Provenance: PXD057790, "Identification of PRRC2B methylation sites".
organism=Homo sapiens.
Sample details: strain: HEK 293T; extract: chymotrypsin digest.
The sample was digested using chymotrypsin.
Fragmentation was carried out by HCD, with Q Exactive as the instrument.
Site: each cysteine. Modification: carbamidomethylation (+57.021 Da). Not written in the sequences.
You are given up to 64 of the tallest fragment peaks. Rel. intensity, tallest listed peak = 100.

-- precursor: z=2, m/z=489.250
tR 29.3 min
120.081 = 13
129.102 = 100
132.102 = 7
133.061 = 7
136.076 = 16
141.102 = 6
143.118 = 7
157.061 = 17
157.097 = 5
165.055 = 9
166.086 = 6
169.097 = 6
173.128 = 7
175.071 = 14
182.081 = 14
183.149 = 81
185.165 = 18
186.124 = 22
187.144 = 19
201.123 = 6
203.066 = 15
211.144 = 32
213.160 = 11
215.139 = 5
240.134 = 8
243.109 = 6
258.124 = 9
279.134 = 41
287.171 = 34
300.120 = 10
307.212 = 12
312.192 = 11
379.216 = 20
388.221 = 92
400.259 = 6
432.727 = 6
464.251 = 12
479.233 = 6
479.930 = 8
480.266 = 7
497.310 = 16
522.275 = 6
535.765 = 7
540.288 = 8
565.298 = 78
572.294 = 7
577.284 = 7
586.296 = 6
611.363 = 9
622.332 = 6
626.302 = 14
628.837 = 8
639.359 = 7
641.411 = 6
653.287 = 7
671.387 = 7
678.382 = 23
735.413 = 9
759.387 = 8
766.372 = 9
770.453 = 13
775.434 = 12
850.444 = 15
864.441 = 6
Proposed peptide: SDPITGKPY
How sure: very high
Next best: none
Elemental formula: C44H68N10O15
Monoisotopic mass: 976.4866 Da
Intensity explained: 40%
Bond coverage: 6 of 8
Source protein: ATP-dependent RNA helicase DHX30 (DHX30, Q7L2E3)
Protein positions: 394-402
Neutral mass: 976.485 Da
Stretches of unproven order: S1-D2, G6-K7
Marked peaks: 388.221 -> y7++ | 565.298 -> y5 | 279.134 -> y2 | 287.171 -> internal TGK | 678.382 -> y6 | 379.216 -> y7-H2O++ | 136.076 -> Imm-Y | 497.310 -> internal PITGK | 203.066 -> b2 | 182.081 -> y1 | 175.071 -> a2 | 775.434 -> y7 | 464.251 -> y4 | 312.192 -> internal PIT | 300.120 -> b3